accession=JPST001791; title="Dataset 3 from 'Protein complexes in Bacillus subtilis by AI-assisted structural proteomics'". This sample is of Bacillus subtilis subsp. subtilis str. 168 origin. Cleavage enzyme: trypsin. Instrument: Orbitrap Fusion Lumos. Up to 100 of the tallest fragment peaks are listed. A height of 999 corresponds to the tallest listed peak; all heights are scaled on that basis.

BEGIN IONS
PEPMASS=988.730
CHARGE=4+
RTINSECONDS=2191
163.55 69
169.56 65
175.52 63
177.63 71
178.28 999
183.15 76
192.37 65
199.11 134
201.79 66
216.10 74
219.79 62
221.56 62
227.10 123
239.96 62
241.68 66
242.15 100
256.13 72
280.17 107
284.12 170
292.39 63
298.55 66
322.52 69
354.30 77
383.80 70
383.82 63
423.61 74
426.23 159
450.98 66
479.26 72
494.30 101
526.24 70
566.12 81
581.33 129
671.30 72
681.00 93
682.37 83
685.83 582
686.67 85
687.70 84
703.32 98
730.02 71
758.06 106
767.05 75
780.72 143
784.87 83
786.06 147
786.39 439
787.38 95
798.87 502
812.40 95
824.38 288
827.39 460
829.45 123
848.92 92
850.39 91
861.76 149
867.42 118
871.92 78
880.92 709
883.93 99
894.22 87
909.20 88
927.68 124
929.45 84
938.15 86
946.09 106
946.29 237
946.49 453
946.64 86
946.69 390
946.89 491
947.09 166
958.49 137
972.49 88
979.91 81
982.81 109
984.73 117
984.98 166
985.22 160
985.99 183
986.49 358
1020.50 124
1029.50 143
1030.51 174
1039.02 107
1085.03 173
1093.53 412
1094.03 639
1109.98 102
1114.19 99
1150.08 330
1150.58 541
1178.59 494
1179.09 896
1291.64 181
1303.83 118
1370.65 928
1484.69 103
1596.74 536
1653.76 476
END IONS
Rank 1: FGTM[+15.9949]HLFKPGEEAGELPLSQLGPEPDAEEFTSAYLK - strong
Molecular formula: C179H267N41O58S
Calculated monoisotopic mass: 3950.8924 Da
From protein: Formamidopyrimidine-DNA glycosylase (mutM, O34403)
Location: 114-149
Residues whose order the peaks leave open: F1-L6, K8-E15, P23-E24, P25-E28, A33-K36
Fragment matches: 199.11 [int. PE-CO], 216.10 [int. SQ], 227.10 [int. PE], 242.15 [int. QL], 284.12 [int. PGE], 426.23 [int. PLSQ], 494.30 [y4], 526.24 [b5-CH4SO], 581.33 [y5], 682.37 [y6], 685.83 [y12 2+], 686.67 [b19 3+], 703.32 [b6], 767.05 [b21 3+], 786.06 [b22 3+], 786.39 [b7-CH4SO], 798.87 [y14 2+], 824.38 [b15 2+], 827.39 [y15 2+], 829.45 [y7], 850.39 [b7], 871.92 [b16-H2O 2+], 880.92 [b16 2+], 883.93 [y16 2+], 929.45 [b17 2+], 958.49 [y8], 985.99 [b18 2+], 986.49 [b18 2+ isotope], 1020.50 [b19-H2O 2+], 1029.50 [b19 2+], 1085.03 [b20-NH3 2+], 1093.53 [b20 2+], 1094.03 [b20 2+ isotope], 1150.08 [b21 2+], 1150.58 [b21 2+ isotope], 1178.59 [b22 2+], 1179.09 [b22 2+ isotope], 1291.64 [b24 2+], 1370.65 [y12], 1596.74 [y14], 1653.76 [y15]